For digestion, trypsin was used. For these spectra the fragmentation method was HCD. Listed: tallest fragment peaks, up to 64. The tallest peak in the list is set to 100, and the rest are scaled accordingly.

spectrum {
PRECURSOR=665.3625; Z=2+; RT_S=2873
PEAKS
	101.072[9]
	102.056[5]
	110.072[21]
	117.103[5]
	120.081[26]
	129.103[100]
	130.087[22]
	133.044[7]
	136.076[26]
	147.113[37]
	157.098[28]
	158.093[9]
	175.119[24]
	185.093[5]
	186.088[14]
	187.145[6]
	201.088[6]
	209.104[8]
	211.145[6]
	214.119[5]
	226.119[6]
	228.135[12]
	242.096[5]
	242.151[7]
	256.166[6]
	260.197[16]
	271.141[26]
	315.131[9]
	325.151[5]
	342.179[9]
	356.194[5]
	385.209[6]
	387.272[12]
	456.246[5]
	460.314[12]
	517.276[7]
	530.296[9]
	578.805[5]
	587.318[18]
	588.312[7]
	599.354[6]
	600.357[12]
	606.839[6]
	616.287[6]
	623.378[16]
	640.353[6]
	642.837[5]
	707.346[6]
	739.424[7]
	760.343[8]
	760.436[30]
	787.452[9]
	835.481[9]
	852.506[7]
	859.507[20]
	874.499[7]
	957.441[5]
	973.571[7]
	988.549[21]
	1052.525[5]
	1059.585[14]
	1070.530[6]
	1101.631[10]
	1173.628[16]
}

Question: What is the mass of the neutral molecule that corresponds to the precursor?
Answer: From (m/z − 1.00728) × 2 we get 1328.710 Da.

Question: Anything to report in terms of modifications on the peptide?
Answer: No.

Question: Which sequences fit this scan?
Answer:
1. GVNAEVHYSLLK - 99%

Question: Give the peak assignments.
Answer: y(1) 147.113, y(2) 260.197, y(4) 460.314, y(5) 623.378, y(6) 760.436, y(7) 859.507, y(8) 988.549, y(9) 1059.585, y(9) 2+ 530.296, y(10) 1173.628, y(10) 2+ 587.318, b(2) 157.098, b(3) 271.141, b(4) 342.179, b(7) 707.346, b(9) 957.441, b(10) 1070.530, y(1)-NH3 130.087, y(10)-NH3 2+ 578.805, b(4)-NH3 325.151, b(10)-H2O 1052.525, a(2) 129.103, int. NA-CO 158.093, int. NA 186.088, int. AE 201.088, int. VN 214.119, int. NAE 315.131, imm E 102.056, imm H 110.072, imm Y 136.076

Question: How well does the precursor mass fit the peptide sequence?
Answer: Theoretical m/z = 665.3617, thus error = +1.2 ppm.

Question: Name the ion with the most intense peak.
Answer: You are looking at a(2) at m/z 129.103, which corresponds to the first 2 residues (GV), charge 1+, minus CO.